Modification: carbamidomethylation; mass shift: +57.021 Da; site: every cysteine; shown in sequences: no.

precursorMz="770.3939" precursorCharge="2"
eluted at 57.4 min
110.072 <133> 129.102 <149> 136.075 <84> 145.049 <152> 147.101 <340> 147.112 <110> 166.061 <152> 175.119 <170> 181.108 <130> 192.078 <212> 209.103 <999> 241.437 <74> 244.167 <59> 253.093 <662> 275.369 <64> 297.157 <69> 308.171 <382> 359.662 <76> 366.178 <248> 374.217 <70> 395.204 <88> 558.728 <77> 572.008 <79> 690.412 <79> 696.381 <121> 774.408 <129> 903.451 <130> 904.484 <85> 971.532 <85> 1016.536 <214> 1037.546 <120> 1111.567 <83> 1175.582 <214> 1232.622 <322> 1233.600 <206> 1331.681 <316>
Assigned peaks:
| m/z | ion |
|---|---|
| 110.072 | H immonium |
| 175.119 | y1 |
| 181.108 | a2 |
| 209.103 | b2 |
| 308.171 | b3 |
| 374.217 | y3 |
| 395.204 | b4 |
| 774.408 | y7 |
| 903.451 | y8 |
| 1016.536 | y9 |
| 1232.622 | y11 |
| 1331.681 | y12 |
Peptide call: AHVSELESELAAQR (0.99)
Modifications: none | Formula: C64H106N20O24 | Calculated monoisotopic mass: 1538.7689 Da | Precursor error: +2.8 ppm | Protein: Uncharacterized protein (CHLRE_12g542700v5, A0A2K3D6S4) | Measured neutral mass: 1538.773 Da | Residues the ladder does not order: A1-H2, S8-A11, A12-Q13

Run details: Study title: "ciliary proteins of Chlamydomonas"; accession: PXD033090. Source species: Chlamydomonas reinhardtii. Experimental condition: strain: 21gr (CC-1690, mt+); genotype: wild type; material: cilia. Proteins were proteolysed with trypsin. Note that the data were acquired on Q Exactive HF with HCD fragmentation.